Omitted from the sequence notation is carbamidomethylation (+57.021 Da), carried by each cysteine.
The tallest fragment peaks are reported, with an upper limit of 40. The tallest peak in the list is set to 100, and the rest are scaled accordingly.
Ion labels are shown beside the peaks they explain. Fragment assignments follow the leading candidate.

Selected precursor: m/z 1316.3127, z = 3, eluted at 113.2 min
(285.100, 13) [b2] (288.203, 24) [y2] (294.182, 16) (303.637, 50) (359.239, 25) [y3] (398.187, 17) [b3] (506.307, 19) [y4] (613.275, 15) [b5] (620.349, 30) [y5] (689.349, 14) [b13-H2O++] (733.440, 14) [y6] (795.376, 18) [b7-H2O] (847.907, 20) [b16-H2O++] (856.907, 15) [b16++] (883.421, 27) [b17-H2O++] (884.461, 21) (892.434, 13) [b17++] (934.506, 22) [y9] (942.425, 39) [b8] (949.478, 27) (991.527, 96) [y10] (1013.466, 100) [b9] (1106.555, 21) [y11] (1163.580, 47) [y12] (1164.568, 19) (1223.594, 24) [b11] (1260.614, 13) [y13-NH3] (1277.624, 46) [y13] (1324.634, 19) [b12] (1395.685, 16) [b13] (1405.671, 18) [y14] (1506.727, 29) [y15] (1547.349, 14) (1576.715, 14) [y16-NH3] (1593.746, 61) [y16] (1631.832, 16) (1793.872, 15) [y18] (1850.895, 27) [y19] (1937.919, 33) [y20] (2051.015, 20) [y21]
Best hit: M[Oxidation]HISQSIEAPLTATDTAILSGSLSTQNGN[Deamidated]GGGSINFALR (probable)
Calculated monoisotopic mass: 3945.9378 Da
Error: -5.5 ppm
Backbone bonds with an ion: 27 of 38
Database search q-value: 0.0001
Protein: DnaJ homolog subfamily C member 11 (DNAJC11, Q9NVH1)

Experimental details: Organisms in this study: Caenorhabditis elegans and Homo sapiens. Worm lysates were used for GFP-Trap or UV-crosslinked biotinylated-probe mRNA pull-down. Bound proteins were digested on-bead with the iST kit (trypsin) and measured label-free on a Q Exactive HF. The sample was digested using trypsin. Precursors were fragmented using HCD; instrument: Q Exactive HF.